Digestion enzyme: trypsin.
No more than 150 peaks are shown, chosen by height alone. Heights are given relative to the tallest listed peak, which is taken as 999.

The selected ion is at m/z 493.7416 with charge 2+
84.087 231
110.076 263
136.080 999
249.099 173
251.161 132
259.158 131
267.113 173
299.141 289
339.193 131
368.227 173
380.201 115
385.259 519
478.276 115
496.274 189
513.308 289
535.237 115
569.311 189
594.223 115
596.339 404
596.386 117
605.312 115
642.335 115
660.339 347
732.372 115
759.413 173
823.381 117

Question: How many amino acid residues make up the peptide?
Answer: It contains 7 residues.

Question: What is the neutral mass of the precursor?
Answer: Take the m/z, subtract 1.00728, multiply what remains by 2, and you get 985.469 Da.

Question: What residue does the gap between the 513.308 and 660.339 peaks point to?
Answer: Observed 147.031, residue mass 147.035, matched to methionine (M) with oxidation.

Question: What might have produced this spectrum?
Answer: YYM[Oxidation]QPLR
Chance of being right: 0.98
Competing matches: n/a

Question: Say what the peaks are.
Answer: a2 (299.141) | y3-NH3 (368.227) | y3 (385.259) | y4 (513.308) | y5 (660.339) | y6-CH4SO (759.413)

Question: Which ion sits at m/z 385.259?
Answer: The m/z 385.259 peak is y3, meaning the last 3 residues (PLR), charge 1+.

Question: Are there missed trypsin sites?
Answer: No site was missed.

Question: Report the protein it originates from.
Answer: Probable L-asparaginase (ansA, O25424, Helicobacter pylori), residues 195 to 201.